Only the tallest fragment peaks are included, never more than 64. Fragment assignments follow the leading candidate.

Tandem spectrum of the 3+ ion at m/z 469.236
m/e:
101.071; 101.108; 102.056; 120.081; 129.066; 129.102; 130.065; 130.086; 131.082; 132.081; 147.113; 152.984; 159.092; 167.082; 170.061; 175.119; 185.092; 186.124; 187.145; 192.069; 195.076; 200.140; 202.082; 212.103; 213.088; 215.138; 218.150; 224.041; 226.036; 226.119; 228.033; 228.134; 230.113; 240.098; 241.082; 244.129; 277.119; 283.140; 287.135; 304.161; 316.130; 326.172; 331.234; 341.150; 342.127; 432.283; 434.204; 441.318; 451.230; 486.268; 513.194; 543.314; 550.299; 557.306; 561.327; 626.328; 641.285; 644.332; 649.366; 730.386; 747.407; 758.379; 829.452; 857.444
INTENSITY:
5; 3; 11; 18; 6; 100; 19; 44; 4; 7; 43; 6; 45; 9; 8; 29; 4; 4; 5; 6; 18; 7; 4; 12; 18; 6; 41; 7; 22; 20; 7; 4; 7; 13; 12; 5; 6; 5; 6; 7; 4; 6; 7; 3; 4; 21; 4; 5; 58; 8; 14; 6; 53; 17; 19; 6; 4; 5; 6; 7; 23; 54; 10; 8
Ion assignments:
mz,ion
147.113,y1 +K
218.150,y2 +A
331.234,y3 +L
432.283,y4 +T
561.327,y5 +E
747.407,y6 +W
129.102,y1-18
130.086,y1-17
200.140,y2-18
543.314,y5-18
730.386,y6-17
240.098,b2-18
241.082,b2-17
341.150,b3-18
342.127,b3-17
513.194,b5-18
641.285,b6-18
101.071,a1
230.113,a2
101.108,imm K
102.056,imm E
159.092,imm W
Proposed sequence: QETGDKWETLAK (confidence 0.99)
Modifications: none | Molecular formula: C61H96N16O22 | Theoretical neutral mass: 1404.6885 Da | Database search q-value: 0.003 | Source protein: S-adenosylmethionine:tRNA ribosyltransferase-isomerase (queA, O32054) | Location: 86-97 | Residues the ladder does not order: Q1-K6

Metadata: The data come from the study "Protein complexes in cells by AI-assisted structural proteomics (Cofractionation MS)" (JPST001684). The sample derives from Bacillus subtilis subsp. subtilis str. 168. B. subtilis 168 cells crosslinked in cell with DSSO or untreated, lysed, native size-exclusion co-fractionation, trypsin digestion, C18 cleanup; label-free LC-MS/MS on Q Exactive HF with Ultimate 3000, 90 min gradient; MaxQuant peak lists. Recorded for this sample: strain: 168. The digest was prepared with trypsin.